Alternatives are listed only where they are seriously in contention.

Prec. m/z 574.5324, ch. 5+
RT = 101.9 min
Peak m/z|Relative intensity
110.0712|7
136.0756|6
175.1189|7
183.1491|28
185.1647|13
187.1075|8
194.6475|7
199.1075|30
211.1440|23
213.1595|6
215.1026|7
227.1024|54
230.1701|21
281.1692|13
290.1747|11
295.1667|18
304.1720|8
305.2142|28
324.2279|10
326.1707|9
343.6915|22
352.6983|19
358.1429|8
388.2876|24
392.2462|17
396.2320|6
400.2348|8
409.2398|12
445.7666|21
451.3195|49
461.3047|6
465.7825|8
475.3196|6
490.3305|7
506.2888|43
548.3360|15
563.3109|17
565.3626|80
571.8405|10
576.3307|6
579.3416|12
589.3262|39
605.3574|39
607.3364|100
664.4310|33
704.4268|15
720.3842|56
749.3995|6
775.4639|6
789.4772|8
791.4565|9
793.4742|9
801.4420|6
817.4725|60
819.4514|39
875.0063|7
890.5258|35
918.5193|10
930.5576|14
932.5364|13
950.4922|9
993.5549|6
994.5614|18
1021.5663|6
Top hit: (tmtpro)-SNTPILVDGK(tmtpro)DVMPEVNK(tmtpro)
Assignment confidence: 99%
Modifications: a TMTpro tag on the N-terminus, a TMTpro tag on K10 and a TMTpro tag on K18 | Chemical formula: C108[13C]21H217N25[15N]6O38S | Theoretical neutral mass: 2867.6248 Da | Precursor error: +0.3 ppm | Matched intensity: 71% | Backbone bonds with an ion: 12 of 17 | Source protein: Glucose-6-phosphate isomerase (GPI, P06744) | Residues whose order the peaks leave open: P4-I5, V7-D11
Labelled peaks:
internal PI-CO 183.1491
internal LV-CO 185.1647
internal VD-CO 187.1075
internal TP 199.1075
internal PI 211.1440
internal LV 213.1595
internal VD 215.1026
internal PE 227.1024
cleaved tag 305.2142
internal PIL 324.2279
internal PEV 326.1707
internal MPE 358.1429
b1 392.2462
y5^2 445.7666
y1 451.3195
internal GK(tmtpro) 490.3305
b2 506.2888
y2-NH3 548.3360
y2 565.3626
a3 579.3416
b3-H2O 589.3262
internal DGK(tmtpro) 605.3574
b3 607.3364
y3 664.4310
internal VDGK(tmtpro) 704.4268
internal DGK(tmtpro)D 720.3842
y4-H2O 775.4639
a5 789.4772
y4 793.4742
b5 817.4725
b11^2 875.0063
y5 890.5258
b6 930.5576
y6 1021.5663

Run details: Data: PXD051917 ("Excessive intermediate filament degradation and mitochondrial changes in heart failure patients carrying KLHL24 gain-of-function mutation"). The specimen is from Homo sapiens. Digested with trypsin. Fragmentation: HCD; instrument: Orbitrap Exploris 480.